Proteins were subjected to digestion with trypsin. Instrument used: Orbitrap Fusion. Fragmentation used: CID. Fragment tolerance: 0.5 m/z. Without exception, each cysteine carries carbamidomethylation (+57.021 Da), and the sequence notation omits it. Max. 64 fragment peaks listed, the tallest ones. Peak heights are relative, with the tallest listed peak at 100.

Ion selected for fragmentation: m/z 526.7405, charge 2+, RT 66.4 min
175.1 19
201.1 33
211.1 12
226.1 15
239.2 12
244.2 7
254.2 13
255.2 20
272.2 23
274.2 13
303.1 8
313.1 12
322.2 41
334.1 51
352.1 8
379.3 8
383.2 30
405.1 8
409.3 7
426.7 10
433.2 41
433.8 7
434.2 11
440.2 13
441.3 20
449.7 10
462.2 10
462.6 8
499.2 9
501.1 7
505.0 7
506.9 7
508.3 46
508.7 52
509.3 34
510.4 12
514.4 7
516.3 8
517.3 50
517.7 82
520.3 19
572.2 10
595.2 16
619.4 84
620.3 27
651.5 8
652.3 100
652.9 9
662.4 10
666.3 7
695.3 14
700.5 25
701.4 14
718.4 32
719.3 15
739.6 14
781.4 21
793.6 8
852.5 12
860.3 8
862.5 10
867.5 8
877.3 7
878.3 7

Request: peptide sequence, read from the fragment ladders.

In neutral form, the 2+ precursor at m/z 526.7405 has a mass of 1051.466 Da.

y ions read from the C-terminal end; the starting point is water plus a proton (19.018):
y1 175.1: +156.1 = R
y2 322.2: +147.1 = F
y3 508.3: +186.1 = W
y4 595.2: +86.9 = S
y5 652.3: +57.1 = G
y6 781.4: +129.1 = E
Spacing between the final y ion and MH+: 271.1 = a gap that may be D + R (this step gives no order)

Start at 1.007 (a proton) and follow the b series from the N-terminus:
b2 201.1: +200.1 = a gap that may be A + E, or L/I + S, or T + V (this step gives no order)
b3 272.2: +71.1 = A

Reading, N- to C-terminus: [gap 200.1]AEGSWFR (unresolved stretches are given as masses).

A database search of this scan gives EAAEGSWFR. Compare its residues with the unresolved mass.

The gap of 200.1 is EA, calculated 200.080.
Its calculated mass is 1051.472 Da, and the precursor gives 1051.466.

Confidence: 0.99
Ion assignments:
* 175.1 = y1
* 201.1 = b2
* 244.2 = a3
* 254.2 = b3-H2O
* 272.2 = b3
* 322.2 = y2
* 383.2 = b4-H2O
* 426.7 = y7++
* 440.2 = b5-H2O
* 462.2 = y8++
* 508.3 = y3
* 517.7 = precursor-H2O++
* 595.2 = y4
* 652.3 = y5
* 781.4 = y6
* 860.3 = b8-H2O